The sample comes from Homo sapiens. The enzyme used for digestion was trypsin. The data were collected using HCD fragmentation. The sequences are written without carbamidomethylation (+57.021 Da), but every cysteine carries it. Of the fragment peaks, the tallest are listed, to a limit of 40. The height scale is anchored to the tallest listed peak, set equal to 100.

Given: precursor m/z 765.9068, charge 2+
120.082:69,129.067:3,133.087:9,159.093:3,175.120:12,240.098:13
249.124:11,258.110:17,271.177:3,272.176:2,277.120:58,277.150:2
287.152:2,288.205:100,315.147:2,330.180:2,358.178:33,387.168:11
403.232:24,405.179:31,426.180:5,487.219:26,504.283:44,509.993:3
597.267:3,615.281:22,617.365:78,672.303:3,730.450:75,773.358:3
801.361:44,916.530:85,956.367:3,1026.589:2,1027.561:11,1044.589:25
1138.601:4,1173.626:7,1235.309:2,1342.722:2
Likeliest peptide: (pyro)-QVFEQWLLTDLR
Probability correct: 99%
Close rivals: nothing close
PTMs: cyclisation to pyroglutamate on the N-terminus; Chemical formula: C72H107N17O20; Backbone bonds with an ion: 9 of 11; Source protein: RecQ-mediated genome instability protein 1 (RMI1, Q9H9A7); Organism: Homo sapiens; Residues the ladder does not order: Q1-F3
Assigned peaks:
  175.120 y1
  288.205 y2
  403.232 y3
  504.283 y4
  617.365 y5
  730.450 y6
  916.530 y7
  1044.589 y8
  1173.626 y9
  358.178 b3
  487.219 b4
  615.281 b5
  801.361 b6
  271.177 y2-NH3
  1027.561 y8-NH3
  597.267 b5-H2O
  330.180 a3
  240.098 int. EQ-H2O
  249.124 int. FE-CO
  258.110 int. EQ
  277.120 int. FE
  287.152 int. QW-CO
  315.147 int. QW
  387.168 int. FEQ-H2O
  405.179 int. FEQ
  120.082 imm(F)
  159.093 imm(W)